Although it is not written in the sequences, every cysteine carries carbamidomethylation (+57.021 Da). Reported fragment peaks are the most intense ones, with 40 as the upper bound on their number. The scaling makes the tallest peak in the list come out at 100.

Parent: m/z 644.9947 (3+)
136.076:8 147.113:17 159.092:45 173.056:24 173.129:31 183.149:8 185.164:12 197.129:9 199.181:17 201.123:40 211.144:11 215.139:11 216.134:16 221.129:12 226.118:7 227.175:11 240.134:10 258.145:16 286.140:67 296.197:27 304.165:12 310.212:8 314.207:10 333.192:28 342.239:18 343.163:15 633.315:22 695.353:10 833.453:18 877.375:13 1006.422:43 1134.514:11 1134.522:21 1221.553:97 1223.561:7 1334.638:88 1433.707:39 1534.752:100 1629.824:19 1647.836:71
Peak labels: 147.113 = y1, 333.192 = y2, 633.315 = y4, 1006.422 = y7, 1134.522 = y8, 1221.553 = y9, 1334.638 = y10, 1433.707 = y11, 1534.752 = y12, 1647.836 = y13, 173.056 = b2, 286.140 = b3, 1629.824 = y13-H2O, 258.145 = a3, 173.129 = internal TV-CO, 197.129 = internal LT-H2O, 199.181 = internal IL-CO, 201.123 = internal TV, 215.139 = internal LT, 216.134 = internal SK, 227.175 = internal IL, 296.197 = internal LTV-H2O, 314.207 = internal LTV, 159.092 = W immonium
First choice: GDILTVISKEEDNWWK
Match confidence: 99%
Modifications: none
Precursor mass error: -0.3 ppm
Taxon: Nematostella vectensis

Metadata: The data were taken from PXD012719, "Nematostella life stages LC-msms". The biological material was derived from Nematostella vectensis. The protease used was trypsin. Measurements were performed with Q Exactive as the instrument. Fragments with a clear isotope pattern were recalculated as singly charged ions.